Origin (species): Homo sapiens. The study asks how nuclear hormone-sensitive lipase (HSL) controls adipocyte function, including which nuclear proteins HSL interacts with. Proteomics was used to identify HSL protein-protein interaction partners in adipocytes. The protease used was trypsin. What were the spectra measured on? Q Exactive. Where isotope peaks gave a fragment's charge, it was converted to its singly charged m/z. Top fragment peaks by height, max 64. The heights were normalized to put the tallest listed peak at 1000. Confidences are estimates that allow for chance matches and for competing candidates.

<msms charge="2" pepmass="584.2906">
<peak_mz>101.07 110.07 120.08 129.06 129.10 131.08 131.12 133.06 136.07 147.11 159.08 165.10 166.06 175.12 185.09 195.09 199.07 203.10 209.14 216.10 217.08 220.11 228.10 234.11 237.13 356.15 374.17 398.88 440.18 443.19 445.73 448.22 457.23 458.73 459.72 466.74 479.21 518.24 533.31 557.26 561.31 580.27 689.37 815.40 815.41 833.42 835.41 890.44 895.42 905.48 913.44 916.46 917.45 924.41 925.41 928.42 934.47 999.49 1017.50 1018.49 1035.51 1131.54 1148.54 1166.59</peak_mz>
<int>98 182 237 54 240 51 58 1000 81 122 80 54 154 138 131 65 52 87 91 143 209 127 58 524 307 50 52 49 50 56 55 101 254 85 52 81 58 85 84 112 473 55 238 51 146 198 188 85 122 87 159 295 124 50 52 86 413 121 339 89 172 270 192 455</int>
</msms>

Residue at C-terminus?
Asparagine, i.e. N.

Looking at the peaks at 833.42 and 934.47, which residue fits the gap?
Gap 101.05: threonine (T), residue mass 101.05.

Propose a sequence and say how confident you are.
VHGPGIQSGTTN - almost certain, 99%

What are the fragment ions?
133.06 (y1), 234.11 (y2), 479.21 (y5), 237.13 (b2), 561.31 (b6), 689.37 (b7), 833.42 (b9), 934.47 (b10), 1035.51 (b11), 216.10 (y2-H2O), 217.08 (y2-NH3), 374.17 (y4-H2O), 913.44 (y10-H2O), 815.41 (b9-H2O), 916.46 (b10-H2O), 917.45 (b10-NH3), 458.73 (b10-H2O++), 1017.50 (b11-H2O), 1018.49 (b11-NH3), 209.14 (a2), 533.31 (a6), 131.08 (internal GT-CO), 159.08 (internal GT), 185.09 (internal TT-H2O), 195.09 (internal HG), 203.10 (internal TT), 101.07 (imm(Q)), 110.07 (imm(H))

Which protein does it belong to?
Filamin-A (FLNA, P21333), residues 1360 to 1371.

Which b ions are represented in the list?
b2, b6, b7, b9, b10 and b11.

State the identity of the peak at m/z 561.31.
The ion at m/z 561.31 is b6, corresponding to the first 6 residues (VHGPGI), charge 1+.

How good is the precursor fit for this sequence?
By calculation the m/z is 584.2913, which means an error of -1.2 ppm.